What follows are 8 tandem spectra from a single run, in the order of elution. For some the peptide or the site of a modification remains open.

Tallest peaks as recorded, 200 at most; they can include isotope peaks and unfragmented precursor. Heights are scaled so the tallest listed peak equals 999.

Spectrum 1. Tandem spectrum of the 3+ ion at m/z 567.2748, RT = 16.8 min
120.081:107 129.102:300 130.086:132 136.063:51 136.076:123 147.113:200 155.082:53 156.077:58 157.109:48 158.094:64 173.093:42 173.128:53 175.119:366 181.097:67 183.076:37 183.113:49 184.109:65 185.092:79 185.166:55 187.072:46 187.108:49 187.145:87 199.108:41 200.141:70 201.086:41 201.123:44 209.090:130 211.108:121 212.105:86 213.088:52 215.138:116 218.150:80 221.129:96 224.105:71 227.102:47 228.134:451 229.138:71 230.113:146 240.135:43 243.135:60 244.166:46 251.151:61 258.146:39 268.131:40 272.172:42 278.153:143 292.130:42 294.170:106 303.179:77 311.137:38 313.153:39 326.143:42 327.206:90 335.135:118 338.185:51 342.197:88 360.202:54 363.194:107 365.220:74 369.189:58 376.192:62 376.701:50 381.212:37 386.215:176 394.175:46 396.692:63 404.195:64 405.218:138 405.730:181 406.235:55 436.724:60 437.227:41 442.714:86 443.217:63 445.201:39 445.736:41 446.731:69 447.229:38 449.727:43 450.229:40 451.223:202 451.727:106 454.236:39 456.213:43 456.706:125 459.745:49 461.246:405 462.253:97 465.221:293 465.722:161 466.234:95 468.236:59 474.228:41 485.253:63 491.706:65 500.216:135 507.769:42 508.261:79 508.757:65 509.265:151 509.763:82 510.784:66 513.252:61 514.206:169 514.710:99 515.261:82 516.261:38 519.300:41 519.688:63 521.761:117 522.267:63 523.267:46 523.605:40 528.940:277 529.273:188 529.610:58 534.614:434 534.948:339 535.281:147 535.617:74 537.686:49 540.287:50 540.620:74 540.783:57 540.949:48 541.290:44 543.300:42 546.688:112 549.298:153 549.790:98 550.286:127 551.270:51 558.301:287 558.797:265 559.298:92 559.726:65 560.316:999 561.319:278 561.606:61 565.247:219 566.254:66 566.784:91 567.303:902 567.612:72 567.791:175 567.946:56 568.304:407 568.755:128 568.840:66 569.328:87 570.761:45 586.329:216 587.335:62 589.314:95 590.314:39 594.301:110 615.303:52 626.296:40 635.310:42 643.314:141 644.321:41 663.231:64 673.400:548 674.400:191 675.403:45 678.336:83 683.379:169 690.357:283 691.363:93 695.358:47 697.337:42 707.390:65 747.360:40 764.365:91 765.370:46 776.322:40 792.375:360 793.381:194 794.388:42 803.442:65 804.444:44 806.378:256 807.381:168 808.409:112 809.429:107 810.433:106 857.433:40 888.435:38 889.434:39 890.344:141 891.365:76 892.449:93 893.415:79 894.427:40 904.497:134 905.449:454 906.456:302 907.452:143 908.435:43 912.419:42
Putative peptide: RHS[Phospho]SDINHLVTQGR (0.65); alternatively RHSS[Phospho]DINHLVTQGR (0.30)
Positional isomers that this scan does not fully resolve.
From protein: Formin-binding protein 1-like (FNBP1L, Q5T0N5)
Explained peaks (first sequence): y1-18 at 157.109, y1-17 at 158.094, y1 at 175.119, b2 at 294.170, y3 at 360.202, b3-98 at 363.194, b7-98^2 at 396.692, y7^2 at 405.730, y7^2+i at 406.235, y8-17^2 at 454.236, y4 at 461.246, y4+i at 462.253, b8-98^2 at 465.221, b8-98^2+i at 465.722, y9-17^2 at 510.784, b8^2 at 514.206, b8^2+i at 514.710, y9^2 at 519.300, b9-98^2 at 521.761, b9-98^2+i at 522.267, prec-98^3 at 534.614, prec-98^3+i at 534.948, prec-98^3+2i at 535.281, prec-98^3+3i at 535.617, y5 at 560.316, y5+i at 561.319, prec-17^3 at 561.606, b5-98 at 565.247, b5-98+i at 566.254, b9^2 at 570.761, b5 at 663.231, y6 at 673.400, y6+i at 674.400, y6+2i at 675.403, b6-98 at 678.336, b6 at 776.322, b7-98 at 792.375, b7-98+i at 793.381, b7-98+2i at 794.388, b7 at 890.344

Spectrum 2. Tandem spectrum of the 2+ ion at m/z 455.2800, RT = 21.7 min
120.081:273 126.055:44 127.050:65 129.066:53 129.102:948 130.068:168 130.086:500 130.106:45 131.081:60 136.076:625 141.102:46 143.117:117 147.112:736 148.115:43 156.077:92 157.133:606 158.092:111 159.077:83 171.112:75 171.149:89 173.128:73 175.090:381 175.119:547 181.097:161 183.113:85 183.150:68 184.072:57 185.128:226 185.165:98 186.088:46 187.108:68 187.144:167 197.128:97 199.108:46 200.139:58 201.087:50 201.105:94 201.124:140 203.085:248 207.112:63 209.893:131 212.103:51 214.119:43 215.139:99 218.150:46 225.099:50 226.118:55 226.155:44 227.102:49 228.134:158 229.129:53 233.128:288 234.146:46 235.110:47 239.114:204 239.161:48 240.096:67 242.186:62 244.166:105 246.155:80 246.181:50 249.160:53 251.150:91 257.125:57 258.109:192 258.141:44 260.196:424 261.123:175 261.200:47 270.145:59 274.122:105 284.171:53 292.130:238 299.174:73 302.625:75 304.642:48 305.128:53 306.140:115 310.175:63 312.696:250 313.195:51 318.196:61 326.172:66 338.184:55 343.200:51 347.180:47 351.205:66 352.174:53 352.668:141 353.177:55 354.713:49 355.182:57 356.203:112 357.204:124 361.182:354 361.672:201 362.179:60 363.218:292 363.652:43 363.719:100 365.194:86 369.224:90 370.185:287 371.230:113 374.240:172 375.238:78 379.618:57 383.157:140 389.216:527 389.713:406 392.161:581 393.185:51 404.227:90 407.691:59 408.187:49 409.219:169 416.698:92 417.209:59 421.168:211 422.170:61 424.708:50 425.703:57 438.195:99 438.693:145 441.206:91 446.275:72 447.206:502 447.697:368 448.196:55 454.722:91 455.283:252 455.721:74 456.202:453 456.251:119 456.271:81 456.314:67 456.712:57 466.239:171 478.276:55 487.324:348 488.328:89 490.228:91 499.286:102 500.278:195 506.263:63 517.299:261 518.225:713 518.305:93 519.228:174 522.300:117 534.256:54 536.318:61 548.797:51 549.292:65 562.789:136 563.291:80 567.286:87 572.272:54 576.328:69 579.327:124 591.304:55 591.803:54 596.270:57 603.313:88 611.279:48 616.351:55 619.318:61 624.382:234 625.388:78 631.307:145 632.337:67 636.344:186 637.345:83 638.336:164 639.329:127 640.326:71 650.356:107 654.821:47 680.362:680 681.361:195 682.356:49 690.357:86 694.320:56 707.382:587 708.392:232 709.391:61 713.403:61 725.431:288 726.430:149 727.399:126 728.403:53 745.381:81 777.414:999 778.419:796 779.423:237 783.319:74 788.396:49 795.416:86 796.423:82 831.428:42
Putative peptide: ALTHLNLK (0.99)
Backbone bonds with an ion: 6 of 7; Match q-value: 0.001; From protein: Protein scribble homolog (SCRIB, Q14160)
Explained peaks: y1-18 at 129.102, y1-17 at 130.086, y1-18+i at 130.106, y1 at 147.112, y1+i at 148.115, a2 at 157.133, b2 at 185.128, y2-18 at 242.186, y4^2 at 244.166, y2 at 260.196, y2+i at 261.200, y5^2 at 312.696, y5^2+i at 313.195, y6^2 at 363.218, y6^2+i at 363.719, internal HLN at 365.194, y3 at 374.240, prec-18^2 at 446.275, internal THLN at 466.239, internal HLNL at 478.276, y4 at 487.324, y4+i at 488.328, b5 at 536.318, y5 at 624.382, y5+i at 625.388, b6 at 650.356, y6 at 725.431, y6+i at 726.430

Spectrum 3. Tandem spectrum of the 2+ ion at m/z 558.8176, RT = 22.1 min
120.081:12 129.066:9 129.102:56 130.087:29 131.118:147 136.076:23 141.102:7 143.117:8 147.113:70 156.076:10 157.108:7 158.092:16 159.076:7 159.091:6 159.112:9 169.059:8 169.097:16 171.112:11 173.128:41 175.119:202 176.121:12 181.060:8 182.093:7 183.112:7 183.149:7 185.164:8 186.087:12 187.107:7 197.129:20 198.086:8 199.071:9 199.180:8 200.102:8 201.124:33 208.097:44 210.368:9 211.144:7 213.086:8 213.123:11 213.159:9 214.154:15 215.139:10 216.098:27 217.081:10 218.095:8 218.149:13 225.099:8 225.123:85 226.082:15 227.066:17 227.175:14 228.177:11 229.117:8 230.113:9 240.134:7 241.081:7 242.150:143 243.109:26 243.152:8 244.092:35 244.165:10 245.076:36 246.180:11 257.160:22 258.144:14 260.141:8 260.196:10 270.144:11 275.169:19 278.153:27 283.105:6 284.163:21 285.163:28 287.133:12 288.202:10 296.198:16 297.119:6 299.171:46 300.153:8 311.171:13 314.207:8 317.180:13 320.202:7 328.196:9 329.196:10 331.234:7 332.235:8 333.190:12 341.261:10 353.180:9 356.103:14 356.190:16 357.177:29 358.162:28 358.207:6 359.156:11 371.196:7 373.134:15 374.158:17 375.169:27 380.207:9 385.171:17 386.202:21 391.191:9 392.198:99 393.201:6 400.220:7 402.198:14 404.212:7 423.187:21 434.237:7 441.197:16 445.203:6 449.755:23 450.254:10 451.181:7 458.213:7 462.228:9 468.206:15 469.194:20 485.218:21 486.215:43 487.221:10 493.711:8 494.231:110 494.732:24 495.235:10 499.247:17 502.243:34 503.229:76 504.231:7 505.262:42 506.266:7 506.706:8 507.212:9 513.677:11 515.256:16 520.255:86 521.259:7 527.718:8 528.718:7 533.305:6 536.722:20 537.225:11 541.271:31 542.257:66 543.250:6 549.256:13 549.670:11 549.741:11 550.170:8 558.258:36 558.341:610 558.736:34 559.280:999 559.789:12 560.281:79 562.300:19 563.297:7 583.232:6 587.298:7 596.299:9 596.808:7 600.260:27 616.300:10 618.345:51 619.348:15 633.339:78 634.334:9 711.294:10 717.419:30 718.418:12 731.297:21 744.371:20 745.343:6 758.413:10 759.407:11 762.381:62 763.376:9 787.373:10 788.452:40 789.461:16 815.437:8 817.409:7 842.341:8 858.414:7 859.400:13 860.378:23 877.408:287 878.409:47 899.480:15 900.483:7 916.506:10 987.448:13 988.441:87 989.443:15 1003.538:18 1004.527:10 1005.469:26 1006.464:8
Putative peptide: LSQAVLTEQK (0.90)
Backbone bonds with an ion: 9 of 9; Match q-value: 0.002; From protein: Nuclear pore complex protein Nup205 (NUP205, Q92621)
Explained peaks: y1-18 at 129.102, y1-17 at 130.087, y1 at 147.113, a2 at 173.128, b2-18 at 183.112, b2 at 201.124, y2-18 at 257.160, y2-17 at 258.144, y2 at 275.169, b3-18 at 311.171, y3-18 at 386.202, b4 at 400.220, y3 at 404.212, y8-18^2 at 449.755, y8-18^2+i at 450.254, y4 at 505.262, y4+i at 506.266, y5 at 618.345, y5+i at 619.348, y6 at 717.419, y6+i at 718.418, y7 at 788.452, y7+i at 789.461, y8-17 at 899.480, y8-17+i at 900.483, y8 at 916.506, y9 at 1003.538

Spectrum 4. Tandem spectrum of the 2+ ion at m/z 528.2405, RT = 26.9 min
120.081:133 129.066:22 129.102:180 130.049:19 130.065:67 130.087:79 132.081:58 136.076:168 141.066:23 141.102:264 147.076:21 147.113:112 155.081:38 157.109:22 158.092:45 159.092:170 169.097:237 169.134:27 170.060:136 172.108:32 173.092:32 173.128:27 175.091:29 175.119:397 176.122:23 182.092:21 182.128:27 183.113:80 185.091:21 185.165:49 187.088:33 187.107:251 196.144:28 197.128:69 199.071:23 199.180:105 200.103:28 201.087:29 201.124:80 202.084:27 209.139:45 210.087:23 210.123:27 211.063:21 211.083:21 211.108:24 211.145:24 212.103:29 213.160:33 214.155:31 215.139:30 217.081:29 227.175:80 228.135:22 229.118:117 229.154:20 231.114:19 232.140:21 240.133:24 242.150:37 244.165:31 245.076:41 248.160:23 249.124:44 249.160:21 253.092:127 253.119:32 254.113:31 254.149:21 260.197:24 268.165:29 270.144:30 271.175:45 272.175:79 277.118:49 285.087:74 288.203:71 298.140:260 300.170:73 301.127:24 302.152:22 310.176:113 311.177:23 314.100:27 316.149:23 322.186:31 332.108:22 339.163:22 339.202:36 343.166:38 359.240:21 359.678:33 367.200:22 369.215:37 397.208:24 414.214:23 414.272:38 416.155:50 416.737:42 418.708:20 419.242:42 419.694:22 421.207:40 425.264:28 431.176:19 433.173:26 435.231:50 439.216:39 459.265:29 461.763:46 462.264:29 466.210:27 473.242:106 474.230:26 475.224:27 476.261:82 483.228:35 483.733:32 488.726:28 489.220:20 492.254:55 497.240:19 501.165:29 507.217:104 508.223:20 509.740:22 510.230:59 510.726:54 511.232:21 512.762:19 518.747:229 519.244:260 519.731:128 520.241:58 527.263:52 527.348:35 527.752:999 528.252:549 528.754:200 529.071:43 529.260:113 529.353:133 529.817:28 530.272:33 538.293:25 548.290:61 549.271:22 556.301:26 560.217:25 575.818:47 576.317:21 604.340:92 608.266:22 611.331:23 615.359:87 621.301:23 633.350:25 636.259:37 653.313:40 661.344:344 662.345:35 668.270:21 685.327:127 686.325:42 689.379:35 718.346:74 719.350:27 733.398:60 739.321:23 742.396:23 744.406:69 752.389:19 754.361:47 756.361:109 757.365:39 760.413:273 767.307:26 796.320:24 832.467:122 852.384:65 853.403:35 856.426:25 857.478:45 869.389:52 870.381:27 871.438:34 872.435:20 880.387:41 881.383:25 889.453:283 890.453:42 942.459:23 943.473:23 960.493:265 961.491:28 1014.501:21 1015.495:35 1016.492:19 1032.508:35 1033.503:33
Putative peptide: WDTDVEYK (0.90)
Backbone bonds with an ion: 6 of 7; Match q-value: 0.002; From protein: Transducin beta-like protein 2 (TBL2, Q9Y4P3)
Explained peaks: y1-18 at 129.102, y1-17 at 130.087, imm. Y at 136.076, y1 at 147.113, imm. W at 159.092, y2 at 310.176, y2+i at 311.177, y3-18 at 421.207, y3 at 439.216, y5 at 653.313, y6 at 754.361, y7 at 869.389

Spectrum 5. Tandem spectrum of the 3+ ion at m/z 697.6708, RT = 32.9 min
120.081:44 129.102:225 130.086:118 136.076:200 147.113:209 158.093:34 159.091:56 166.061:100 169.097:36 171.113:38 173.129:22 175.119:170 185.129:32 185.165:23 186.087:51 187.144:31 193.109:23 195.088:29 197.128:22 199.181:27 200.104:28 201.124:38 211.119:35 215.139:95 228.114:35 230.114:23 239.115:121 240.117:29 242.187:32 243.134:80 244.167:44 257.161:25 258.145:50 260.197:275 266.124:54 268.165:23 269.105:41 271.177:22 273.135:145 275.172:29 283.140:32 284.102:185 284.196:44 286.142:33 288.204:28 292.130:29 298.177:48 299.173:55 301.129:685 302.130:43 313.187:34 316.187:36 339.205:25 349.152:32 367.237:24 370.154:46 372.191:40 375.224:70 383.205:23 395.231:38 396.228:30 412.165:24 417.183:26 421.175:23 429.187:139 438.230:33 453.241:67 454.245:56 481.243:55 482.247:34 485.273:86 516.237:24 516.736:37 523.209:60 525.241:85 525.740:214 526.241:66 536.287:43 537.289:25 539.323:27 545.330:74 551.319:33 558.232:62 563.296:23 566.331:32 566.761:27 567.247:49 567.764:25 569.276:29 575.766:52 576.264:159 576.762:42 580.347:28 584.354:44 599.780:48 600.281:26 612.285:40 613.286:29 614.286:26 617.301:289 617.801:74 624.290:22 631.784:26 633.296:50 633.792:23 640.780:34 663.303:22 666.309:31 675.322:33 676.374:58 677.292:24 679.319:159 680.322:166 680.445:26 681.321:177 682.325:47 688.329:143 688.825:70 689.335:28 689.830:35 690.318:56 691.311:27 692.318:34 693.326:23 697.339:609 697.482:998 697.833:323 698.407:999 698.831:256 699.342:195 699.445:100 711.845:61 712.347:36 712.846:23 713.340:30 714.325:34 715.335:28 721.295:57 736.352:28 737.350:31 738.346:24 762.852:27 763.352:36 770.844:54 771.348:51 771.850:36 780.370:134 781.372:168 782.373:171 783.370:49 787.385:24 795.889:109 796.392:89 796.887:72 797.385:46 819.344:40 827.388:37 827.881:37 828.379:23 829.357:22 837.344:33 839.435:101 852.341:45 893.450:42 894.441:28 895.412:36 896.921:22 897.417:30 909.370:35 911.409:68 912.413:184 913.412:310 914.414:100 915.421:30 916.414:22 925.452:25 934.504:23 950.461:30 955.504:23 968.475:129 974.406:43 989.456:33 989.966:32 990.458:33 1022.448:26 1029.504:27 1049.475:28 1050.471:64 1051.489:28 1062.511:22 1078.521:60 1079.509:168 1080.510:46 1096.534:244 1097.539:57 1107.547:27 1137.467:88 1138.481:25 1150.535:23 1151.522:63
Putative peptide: unassigned

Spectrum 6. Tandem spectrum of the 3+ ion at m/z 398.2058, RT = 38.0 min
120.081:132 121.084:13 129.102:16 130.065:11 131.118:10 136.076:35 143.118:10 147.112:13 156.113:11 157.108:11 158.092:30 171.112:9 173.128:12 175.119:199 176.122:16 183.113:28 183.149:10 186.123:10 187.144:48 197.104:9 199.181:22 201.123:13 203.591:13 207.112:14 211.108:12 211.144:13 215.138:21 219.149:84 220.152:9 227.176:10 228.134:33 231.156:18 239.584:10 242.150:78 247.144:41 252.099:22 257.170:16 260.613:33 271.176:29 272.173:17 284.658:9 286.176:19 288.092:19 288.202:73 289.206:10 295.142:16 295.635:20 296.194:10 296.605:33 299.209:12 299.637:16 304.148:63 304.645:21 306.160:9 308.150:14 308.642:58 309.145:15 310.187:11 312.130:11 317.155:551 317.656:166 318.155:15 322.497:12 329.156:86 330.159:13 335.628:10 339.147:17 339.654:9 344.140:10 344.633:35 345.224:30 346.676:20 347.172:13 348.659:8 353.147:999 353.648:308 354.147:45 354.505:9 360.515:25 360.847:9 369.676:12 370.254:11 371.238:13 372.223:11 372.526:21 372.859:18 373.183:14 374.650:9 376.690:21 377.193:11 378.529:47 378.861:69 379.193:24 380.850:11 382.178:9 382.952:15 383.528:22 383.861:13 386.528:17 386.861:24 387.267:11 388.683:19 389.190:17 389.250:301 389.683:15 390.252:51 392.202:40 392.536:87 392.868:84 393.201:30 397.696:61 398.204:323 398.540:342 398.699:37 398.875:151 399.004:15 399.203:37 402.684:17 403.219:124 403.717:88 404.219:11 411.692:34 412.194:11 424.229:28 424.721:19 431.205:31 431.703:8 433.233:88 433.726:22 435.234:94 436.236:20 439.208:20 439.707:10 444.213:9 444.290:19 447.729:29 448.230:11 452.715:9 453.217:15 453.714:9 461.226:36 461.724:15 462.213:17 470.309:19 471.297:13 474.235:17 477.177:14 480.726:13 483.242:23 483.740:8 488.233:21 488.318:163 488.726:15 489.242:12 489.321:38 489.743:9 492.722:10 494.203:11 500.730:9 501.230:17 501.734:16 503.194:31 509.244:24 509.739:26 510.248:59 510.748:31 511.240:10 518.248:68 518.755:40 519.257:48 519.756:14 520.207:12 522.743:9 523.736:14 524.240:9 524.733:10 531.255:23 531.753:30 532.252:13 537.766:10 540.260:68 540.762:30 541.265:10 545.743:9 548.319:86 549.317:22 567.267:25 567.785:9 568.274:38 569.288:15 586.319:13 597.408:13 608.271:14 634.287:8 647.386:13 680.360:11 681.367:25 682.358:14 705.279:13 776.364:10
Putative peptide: LNVGAPDVTLR + a calcium ion in place of two protons (+37.947 Da) (site open) (0.90)
From protein: Neuroblast differentiation-associated protein AHNAK (AHNAK, Q09666)
Explained peaks: y1-18 at 157.108, y1-17 at 158.092, y1 at 175.119, y1+i at 176.122, y3-18^2 at 186.123, b2-17 at 211.108, b2 at 228.134, y2-17 at 271.176, y2 at 288.202, y2+i at 289.206, a3 at 299.209, y9^3 at 322.497, y6^2 at 369.676, y3-18 at 371.238, y3-17 at 372.223, y3 at 389.250, y3+i at 390.252, prec-18^3 at 392.202, prec^3 at 398.204, prec^3+i at 398.540, prec^3+2i at 398.875, y4-18 at 470.309, y9-18^2 at 474.235, y9^2 at 483.242, y9^2+i at 483.740, y4 at 488.318, y4+i at 489.321, y10-18^2 at 531.255, y10^2 at 540.260, y10^2+i at 540.762, y10^2+2i at 541.265

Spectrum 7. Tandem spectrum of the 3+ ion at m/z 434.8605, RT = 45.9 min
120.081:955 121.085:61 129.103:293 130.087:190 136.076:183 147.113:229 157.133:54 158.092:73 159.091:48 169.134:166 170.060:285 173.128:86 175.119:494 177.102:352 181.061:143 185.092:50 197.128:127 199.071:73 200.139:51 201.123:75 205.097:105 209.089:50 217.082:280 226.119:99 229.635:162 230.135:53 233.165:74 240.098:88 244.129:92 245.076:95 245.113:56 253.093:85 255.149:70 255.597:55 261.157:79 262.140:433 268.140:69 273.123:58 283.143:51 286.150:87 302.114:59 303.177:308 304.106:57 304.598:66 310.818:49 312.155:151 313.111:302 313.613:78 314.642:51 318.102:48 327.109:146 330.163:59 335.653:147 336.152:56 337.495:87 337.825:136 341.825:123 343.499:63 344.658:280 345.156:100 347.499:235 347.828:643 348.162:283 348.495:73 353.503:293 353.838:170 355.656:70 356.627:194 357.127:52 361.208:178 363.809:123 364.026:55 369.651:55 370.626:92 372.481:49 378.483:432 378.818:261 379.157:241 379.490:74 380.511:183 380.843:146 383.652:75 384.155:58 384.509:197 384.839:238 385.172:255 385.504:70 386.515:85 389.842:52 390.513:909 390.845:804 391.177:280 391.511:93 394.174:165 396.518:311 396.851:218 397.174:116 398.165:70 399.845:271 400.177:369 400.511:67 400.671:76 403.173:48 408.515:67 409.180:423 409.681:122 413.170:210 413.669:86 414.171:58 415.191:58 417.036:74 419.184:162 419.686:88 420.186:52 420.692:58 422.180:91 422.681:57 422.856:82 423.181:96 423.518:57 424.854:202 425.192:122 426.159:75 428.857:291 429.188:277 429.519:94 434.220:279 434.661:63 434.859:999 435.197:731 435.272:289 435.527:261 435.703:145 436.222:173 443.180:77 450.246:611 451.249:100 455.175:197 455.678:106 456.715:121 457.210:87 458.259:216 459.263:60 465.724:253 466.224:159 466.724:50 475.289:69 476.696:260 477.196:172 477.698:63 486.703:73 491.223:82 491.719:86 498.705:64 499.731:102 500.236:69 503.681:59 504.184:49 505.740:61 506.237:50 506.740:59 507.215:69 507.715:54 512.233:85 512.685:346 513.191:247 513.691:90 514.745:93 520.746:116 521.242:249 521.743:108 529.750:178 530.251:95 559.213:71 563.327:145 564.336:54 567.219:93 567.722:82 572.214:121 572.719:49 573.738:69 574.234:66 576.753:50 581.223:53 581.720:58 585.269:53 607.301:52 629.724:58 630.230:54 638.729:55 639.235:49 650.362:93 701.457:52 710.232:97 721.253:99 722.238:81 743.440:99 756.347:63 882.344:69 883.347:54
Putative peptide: DEQLESLFQR + a calcium ion in place of two protons (+37.947 Da) (site open) (0.90)
From protein: Eukaryotic translation initiation factor 2 subunit 1 (EIF2S1, P05198)
Explained peaks: imm. F at 120.081, imm. F+i at 121.085, y1-17 at 158.092, y1 at 175.119, a2 at 217.082, b2 at 245.076, y2-17 at 286.150, y2 at 303.177, y7^3 at 310.818, y8^3 at 353.503, y8^3+i at 353.838, y9^3 at 396.518, y9^3+i at 396.851, y6-18^2 at 400.177, y6-17^2 at 400.671, y6^2 at 409.180, y6^2+i at 409.681, prec-18^3 at 428.857, prec-18^3+i at 429.188, prec-18^3+2i at 429.519, prec^3 at 434.859, prec^3+i at 435.197, y3 at 450.246, y3+i at 451.249, y7-18^2 at 456.715, y7-17^2 at 457.210, y7^2 at 465.724, y7^2+i at 466.224, y7^2+2i at 466.724, y8-18^2 at 520.746, y8-17^2 at 521.242, y8-17^2+i at 521.743, y8^2 at 529.750, y8^2+i at 530.251, y4 at 563.327, y9-18^2 at 585.269, y5 at 650.362

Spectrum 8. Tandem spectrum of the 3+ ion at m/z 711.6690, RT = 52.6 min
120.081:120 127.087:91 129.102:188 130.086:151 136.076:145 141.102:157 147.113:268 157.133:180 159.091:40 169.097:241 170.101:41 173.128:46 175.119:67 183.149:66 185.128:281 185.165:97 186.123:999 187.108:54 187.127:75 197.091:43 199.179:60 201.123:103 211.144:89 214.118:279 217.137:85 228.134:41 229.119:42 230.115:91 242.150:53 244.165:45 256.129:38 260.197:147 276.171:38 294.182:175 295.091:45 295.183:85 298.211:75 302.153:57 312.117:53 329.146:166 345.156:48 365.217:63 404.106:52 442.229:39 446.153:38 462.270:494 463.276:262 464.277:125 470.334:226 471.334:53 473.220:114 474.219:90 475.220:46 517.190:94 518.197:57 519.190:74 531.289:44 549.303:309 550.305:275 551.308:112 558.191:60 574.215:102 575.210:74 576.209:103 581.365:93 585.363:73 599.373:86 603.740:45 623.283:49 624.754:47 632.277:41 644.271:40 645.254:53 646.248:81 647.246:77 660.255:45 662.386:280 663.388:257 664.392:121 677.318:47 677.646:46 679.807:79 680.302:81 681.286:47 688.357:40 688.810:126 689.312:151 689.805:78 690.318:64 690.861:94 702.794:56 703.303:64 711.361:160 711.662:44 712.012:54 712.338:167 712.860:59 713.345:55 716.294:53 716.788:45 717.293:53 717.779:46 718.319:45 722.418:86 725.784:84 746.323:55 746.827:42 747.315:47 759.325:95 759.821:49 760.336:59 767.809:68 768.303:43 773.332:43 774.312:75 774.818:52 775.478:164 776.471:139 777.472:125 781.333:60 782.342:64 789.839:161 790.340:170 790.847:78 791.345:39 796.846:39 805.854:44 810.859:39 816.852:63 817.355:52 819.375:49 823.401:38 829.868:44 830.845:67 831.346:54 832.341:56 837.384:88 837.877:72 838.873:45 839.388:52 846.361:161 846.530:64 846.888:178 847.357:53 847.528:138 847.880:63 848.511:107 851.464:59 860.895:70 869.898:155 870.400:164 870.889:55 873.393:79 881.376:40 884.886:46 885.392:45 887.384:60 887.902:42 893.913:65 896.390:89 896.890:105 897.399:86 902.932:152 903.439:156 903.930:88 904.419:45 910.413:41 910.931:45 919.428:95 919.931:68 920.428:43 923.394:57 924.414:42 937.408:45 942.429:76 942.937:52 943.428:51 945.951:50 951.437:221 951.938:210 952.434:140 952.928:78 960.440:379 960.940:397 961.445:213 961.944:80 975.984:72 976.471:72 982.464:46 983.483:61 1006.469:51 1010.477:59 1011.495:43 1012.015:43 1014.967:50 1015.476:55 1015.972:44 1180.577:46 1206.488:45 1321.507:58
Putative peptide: NVDLLSDMVQEHDEPILK, carrying a calcium ion in place of two protons (+37.947 Da) at an undetermined site (0.90)
From protein: Nucleosome assembly protein 1-like 1 (NAP1L1, P55209)
Explained peaks: y1-18 at 129.102, y1-17 at 130.086, y1 at 147.113, a2 at 186.123, a2+i at 187.127, b2-17 at 197.091, b2 at 214.118, y2 at 260.197, b3-17 at 312.117, b3 at 329.146, b4 at 442.229, y4 at 470.334, y4+i at 471.334, y5-18 at 581.365, y5 at 599.373, y10^2 at 623.283, y11-18^2 at 679.807, y11-17^2 at 680.302, y11^2 at 688.810, y11^2+i at 689.312, prec^3 at 711.662, y12^2 at 746.323, y12^2+i at 746.827, b13^2 at 767.809, y13-17^2 at 781.333, y13^2 at 789.839, y13^2+i at 790.340, y13^2+2i at 790.847, y13^2+3i at 791.345, b14^2 at 832.341, y14-18^2 at 837.384, y7 at 851.464, y15-18^2 at 893.913, y15^2 at 902.932, y15^2+i at 903.439, b16^2 at 937.408, y16-18^2 at 951.437, y16-18^2+i at 951.938, y16-18^2+2i at 952.434, y16-18^2+3i at 952.928, y16^2 at 960.440, y16^2+i at 960.940, y16^2+2i at 961.445, y16^2+3i at 961.944

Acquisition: Taxon: Homo sapiens. Conditions of this sample: strain: HBMEC (human brain microvascular endothelial cells). The digesting enzyme was trypsin. Acquired on Q Exactive HF with HCD.